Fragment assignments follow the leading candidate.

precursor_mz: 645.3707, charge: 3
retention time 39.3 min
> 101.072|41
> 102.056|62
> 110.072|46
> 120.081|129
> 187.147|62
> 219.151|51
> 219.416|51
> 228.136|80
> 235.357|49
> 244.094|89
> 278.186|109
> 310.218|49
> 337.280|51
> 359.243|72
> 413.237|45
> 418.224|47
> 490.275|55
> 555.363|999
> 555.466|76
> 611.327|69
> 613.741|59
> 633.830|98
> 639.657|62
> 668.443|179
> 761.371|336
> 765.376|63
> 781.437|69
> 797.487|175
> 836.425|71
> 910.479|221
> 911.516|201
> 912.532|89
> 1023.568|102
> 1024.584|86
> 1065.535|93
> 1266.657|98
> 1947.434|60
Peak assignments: 102.056 imm E; 110.072 imm H; 120.081 imm F; 219.151 a2; 228.136 internal LN; 244.094 internal NE; 278.186 y5++; 359.243 y3; 413.237 internal GLEL; 555.363 y5; 611.327 b6; 633.830 b12++; 668.443 y6; 781.437 b8; 797.487 y7; 910.479 b9; 911.516 y8; 1023.568 b10; 1266.657 b12
Rank 1: FVAHGVGLELNELPVLAR [good]
Modified residues: none; Calculated mass: 1933.0785 Da; Mass error: +6.1 ppm; Share of listed intensity explained: 67%; Bond coverage: 8 of 17; Measured neutral mass: 1933.090 Da

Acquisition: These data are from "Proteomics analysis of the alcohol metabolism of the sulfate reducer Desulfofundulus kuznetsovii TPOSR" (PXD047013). Sample source (organism): Desulfofundulus sp. TPOSR. Conditions of this sample: strain: TPOSR (DSM 110707); genome: GCF_011393055.1; material: cells; treatment: lactate (20 mM) as electron donor; time: mid-exponential phase. Proteolysis: trypsin. Spectra were acquired by HCD fragmentation; the instrument was Orbitrap Exploris 480.